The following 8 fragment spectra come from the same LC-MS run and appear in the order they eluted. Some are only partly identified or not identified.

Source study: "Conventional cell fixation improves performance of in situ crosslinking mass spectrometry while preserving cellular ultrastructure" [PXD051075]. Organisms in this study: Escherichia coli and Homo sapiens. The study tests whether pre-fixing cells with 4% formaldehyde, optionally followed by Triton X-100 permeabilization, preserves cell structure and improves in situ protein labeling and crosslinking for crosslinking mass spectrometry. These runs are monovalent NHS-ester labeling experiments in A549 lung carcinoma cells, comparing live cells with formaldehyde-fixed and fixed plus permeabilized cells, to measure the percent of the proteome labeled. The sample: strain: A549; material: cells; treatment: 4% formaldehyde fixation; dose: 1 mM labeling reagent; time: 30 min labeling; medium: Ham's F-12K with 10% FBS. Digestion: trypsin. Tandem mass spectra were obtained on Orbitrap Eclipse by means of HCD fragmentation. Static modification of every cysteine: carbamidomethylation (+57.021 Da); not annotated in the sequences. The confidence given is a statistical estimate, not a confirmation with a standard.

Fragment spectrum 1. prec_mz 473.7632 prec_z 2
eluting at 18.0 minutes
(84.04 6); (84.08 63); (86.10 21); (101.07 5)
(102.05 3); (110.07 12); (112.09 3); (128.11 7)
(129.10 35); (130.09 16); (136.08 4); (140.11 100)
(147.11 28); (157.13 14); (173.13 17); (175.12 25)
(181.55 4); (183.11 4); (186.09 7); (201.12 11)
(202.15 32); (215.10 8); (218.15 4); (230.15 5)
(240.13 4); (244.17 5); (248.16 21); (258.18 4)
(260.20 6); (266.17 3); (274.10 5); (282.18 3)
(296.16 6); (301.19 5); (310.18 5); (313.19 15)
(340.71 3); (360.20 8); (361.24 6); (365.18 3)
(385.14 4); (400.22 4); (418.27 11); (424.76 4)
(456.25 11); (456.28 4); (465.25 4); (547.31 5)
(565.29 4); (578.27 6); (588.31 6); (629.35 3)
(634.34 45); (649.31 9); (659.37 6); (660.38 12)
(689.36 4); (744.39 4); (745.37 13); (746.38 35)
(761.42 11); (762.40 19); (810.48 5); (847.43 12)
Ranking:
#1 K[Propionyl]QSEGLTK [85%]
Modifications: propionylation on K1
Source protein: B-cell receptor-associated protein 31 (BCAP31, P51572)
Order not shown by the fragments: none
Identified fragments: y1 +K = 147.11; y2 +T = 248.16; y3 +L = 361.24; y4 +G = 418.27; y5 +E = 547.31; y6 +S = 634.34; y7 +Q = 762.40; b2 +K[Propionyl]Q = 313.19; b3 +S = 400.22; y1-H2O = 129.10; y1-NH3 = 130.09; y2-H2O = 230.15; y4-NH3(2+) = 201.12; y7-H2O = 744.39; y7-NH3 = 745.37; b2-NH3 = 296.16; a1 = 157.13; prec-NH3(2+) = 465.25; int SEG = 274.10; imm E-H2O = 84.04; imm K-NH3 = 84.08; imm L/I = 86.10; imm Q = 101.07; imm E = 102.05

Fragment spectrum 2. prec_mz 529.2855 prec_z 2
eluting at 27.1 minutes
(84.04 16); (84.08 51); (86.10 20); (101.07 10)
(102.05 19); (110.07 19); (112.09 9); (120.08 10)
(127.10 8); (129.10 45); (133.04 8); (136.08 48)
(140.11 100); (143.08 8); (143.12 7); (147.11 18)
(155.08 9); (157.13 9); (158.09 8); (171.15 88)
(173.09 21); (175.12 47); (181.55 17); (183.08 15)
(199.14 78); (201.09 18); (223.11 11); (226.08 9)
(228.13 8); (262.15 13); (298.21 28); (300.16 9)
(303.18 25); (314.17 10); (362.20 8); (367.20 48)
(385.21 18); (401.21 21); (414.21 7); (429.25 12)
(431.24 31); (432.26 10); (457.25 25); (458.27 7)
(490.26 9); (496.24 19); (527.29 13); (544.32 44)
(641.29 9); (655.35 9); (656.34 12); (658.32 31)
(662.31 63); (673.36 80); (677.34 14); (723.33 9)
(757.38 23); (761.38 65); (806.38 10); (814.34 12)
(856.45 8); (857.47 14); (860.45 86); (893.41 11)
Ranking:
#1 EAK[Propionyl]ELQQR [90%]
Modifications: propionylation on K3
Source protein: Plectin (PLEC, Q15149)
Order not shown by the fragments: E1-A2
Identified fragments: y1 +R = 175.12; y2 +Q = 303.18; y3 +Q = 431.24; y4 +L = 544.32; y5 +E = 673.36; y6(2+) +K[Propionyl] = 429.25; b2 +EA = 201.09; b3 +K[Propionyl] = 385.21; b5(2+) +EL = 314.17; y1-NH3 = 158.09; y3-NH3 = 414.21; y4-NH3 = 527.29; y5-H2O = 655.35; y5-NH3 = 656.34; b2-H2O = 183.08; b3-H2O = 367.20; b4-H2O = 496.24; a1 = 102.05; a2 = 173.09; imm E-H2O = 84.04; imm L/I = 86.10; imm Q = 101.07; imm R-NH3 = 112.09

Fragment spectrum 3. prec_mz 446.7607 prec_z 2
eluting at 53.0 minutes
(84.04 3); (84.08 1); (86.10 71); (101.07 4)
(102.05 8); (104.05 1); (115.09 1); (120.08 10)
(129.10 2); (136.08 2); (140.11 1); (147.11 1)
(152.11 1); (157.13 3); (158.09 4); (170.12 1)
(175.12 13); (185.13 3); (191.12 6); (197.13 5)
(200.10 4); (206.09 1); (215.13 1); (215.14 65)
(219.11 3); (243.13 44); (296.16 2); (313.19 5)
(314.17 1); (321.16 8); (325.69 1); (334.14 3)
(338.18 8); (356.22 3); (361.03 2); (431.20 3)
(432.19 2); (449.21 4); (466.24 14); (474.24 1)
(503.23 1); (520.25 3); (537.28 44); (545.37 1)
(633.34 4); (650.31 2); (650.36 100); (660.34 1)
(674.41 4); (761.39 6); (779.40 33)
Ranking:
#1 AFEK[Propionyl]TLK [35%]
#2 AFEKTLK[Propionyl] [5%]
Identified fragments for the leading candidate: y1 +K = 147.11; y4 +K[Propionyl]TL = 545.37; y5 +E = 674.41; b2 +AF = 219.11; y1-H2O = 129.10; a2 = 191.12; imm E-H2O = 84.04; imm K-NH3 = 84.08; imm L/I = 86.10; imm E = 102.05; imm F = 120.08

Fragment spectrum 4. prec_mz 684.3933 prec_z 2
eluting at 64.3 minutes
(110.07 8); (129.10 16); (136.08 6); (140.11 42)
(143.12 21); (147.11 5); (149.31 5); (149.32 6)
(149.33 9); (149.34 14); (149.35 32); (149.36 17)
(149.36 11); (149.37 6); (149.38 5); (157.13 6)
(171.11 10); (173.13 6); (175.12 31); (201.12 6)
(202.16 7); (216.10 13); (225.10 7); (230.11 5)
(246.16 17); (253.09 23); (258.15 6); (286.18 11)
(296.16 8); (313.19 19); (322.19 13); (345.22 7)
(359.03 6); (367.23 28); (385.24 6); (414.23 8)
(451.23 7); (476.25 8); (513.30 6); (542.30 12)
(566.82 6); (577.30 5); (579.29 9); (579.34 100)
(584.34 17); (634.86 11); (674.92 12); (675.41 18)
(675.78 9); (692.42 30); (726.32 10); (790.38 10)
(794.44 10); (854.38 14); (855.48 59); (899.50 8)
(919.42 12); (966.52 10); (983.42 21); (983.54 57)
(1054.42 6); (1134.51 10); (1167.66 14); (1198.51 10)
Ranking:
#1 VTK[Propionyl]QYLPHVAR [90%]
Modifications: propionylation on K3
Source protein: Surfeit locus protein 4 (SURF4, O15260)
Order not shown by the fragments: P7-H8
Identified fragments: y1 +R = 175.12; y2 +A = 246.16; y3 +V = 345.22; y5 +PH = 579.34; y6 +L = 692.42; y7 +Y = 855.48; y8 +Q = 983.54; y9 +K[Propionyl] = 1167.66; y9(2+) = 584.34; y10(2+) +T = 634.86; b2 +VT = 201.12; b3 +K[Propionyl] = 385.24; b4 +Q = 513.30; y8-NH3 = 966.52; b3-H2O = 367.23; a2 = 173.13; int VA-CO = 143.12; int VA = 171.11; int TK[Propionyl] = 286.18; int K[Propionyl]Q = 313.19; int TK[Propionyl]Q = 414.23; int K[Propionyl]QY = 476.25; int TK[Propionyl]QY = 577.30; imm H = 110.07; imm Y = 136.08

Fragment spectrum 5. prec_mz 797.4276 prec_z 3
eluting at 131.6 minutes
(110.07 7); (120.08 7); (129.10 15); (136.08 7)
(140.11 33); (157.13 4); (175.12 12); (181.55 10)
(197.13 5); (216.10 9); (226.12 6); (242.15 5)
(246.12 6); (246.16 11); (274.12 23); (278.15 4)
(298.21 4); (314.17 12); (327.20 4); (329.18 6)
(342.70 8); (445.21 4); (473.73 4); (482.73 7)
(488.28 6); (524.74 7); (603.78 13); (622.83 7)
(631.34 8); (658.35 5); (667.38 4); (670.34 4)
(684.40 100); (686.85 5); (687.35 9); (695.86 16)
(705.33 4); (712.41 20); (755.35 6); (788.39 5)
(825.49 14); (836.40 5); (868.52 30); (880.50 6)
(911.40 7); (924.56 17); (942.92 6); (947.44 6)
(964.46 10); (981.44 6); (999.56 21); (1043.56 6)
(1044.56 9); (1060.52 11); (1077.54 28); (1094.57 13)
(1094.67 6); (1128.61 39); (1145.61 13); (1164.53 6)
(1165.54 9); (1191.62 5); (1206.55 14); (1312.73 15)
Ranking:
#1 QALHSGQNQLK[Propionyl]EMAIPVLEAR picked at isotope +1 [90%]
Modifications: propionylation on K11
Source protein: Delta-1-pyrroline-5-carboxylate synthase (ALDH18A1, P54886)
Order not shown by the fragments: Q1-N8, A14-I15, P16-V17, L18-E19
Identified fragments: y1 +R = 175.12; y2 +A = 246.16; y4 +LE = 488.28; y6 +PV = 684.40; y6(2+) = 342.70; y8 +AI = 868.52; y9 +M = 999.56; y10 +E = 1128.61; y11 +K[Propionyl] = 1312.73; b8 = 836.40; b9 +Q = 964.46; b9(2+) = 482.73; b10 +L = 1077.54; b11(2+) +K[Propionyl] = 631.34; b12(2+) +E = 695.86; y6-NH3 = 667.38; b7-NH3 = 705.33; b9-NH3 = 947.44; b9-H2O(2+) = 473.73; b10-NH3 = 1060.52; b11-NH3(2+) = 622.83; b12-H2O(2+) = 686.85; b12-NH3(2+) = 687.35; int PV = 197.13; int QL = 242.15; int LK[Propionyl] = 298.21; int K[Propionyl]E = 314.17; int K[Propionyl]EM = 445.21; imm H = 110.07

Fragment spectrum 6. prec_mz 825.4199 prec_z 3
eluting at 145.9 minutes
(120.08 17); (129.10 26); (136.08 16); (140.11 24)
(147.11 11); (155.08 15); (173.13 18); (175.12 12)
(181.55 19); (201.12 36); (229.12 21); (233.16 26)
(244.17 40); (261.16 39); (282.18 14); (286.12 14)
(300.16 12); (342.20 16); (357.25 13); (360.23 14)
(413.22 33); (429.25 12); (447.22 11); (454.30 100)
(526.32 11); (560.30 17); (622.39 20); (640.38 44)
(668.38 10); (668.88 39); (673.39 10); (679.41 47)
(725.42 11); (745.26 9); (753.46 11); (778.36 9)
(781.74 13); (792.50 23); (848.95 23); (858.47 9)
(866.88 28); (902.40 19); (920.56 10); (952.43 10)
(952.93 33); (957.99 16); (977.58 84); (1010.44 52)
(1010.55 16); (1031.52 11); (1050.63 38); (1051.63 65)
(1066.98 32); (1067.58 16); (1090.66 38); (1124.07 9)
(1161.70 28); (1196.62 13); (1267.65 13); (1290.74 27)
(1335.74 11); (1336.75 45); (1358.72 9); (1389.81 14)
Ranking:
#1 MPK[Propionyl]FSMPGFKAEGPEVDVNLPK [40%]
Identified fragments: y1 +K = 147.11; y2 +P = 244.17; y3 +L = 357.25; y9 = 1010.55; y10 +G = 1067.58; y11 +E = 1196.62; y12 +A = 1267.65; y16(2+) = 848.95; y18(2+) +SM = 957.99; y19(2+) +F = 1031.52; y21(3+) +PK[Propionyl] = 781.74; b3 +MPK[Propionyl] = 413.22; b6 +FSM = 778.36; y1-H2O = 129.10; imm F = 120.08

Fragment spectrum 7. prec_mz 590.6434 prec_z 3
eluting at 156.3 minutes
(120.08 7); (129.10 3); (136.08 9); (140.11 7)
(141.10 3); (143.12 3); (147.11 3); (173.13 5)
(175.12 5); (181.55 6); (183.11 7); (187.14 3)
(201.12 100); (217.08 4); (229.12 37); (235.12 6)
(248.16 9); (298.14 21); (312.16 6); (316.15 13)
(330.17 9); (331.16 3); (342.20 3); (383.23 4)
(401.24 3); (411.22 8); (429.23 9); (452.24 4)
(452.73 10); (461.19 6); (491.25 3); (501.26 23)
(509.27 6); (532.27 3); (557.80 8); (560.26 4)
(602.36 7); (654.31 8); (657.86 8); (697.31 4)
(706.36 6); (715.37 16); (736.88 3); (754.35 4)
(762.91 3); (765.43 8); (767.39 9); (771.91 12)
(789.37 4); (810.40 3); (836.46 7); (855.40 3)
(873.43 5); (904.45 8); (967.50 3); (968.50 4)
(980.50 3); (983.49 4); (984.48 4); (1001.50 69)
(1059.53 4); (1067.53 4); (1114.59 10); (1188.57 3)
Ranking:
#1 EVNK[Propionyl]FQMAYSNLLR picked at isotope +1 [40%]
Identified fragments: y1 +R = 175.12; y5 = 602.36; y6 +Y = 765.43; y7 +A = 836.46; y8 +M = 967.50; b2 +EV = 229.12; b4-H2O = 509.27; a2 = 201.12; imm F = 120.08; imm Y = 136.08; y8 isotope = 968.50

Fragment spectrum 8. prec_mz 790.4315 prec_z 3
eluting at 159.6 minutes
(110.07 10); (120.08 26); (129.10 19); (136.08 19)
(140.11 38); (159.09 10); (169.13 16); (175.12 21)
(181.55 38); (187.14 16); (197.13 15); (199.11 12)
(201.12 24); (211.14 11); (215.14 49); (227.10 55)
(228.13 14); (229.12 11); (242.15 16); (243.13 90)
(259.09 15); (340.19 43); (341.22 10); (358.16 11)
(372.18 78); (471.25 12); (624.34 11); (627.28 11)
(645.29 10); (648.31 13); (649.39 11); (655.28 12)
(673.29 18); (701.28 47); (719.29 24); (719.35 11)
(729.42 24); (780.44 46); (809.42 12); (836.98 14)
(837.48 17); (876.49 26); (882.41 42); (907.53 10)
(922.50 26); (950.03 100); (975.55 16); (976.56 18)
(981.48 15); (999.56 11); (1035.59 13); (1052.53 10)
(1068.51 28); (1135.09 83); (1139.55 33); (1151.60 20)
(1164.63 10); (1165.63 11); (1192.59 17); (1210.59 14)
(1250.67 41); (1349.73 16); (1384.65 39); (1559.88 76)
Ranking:
#1 IEEVPELPLVVEDK[Propionyl]VEGYKK [75%]
#2 IEEVPELPLVVEDKVEGYK[Propionyl]K [15%]
Source protein: Large ribosomal subunit protein uL4 (RPL4, P36578)
Identified fragments for the leading candidate: y5 = 624.34; y7 +K[Propionyl]V = 907.53; y9 +ED = 1151.60; y10 +V = 1250.67; y11 +V = 1349.73; y13 +PL = 1559.88; y13(2+) = 780.44; y14(2+) +L = 836.98; y16(2+) +PE = 950.03; y17(2+) +V = 999.56; b2 +IE = 243.13; b3 +E = 372.18; b4 +V = 471.25; y1-H2O = 129.10; a2 = 215.14; int PEL = 340.19; int EEV = 358.16; int PELPLV = 649.39; imm Y = 136.08; y14(2+) isotope = 837.48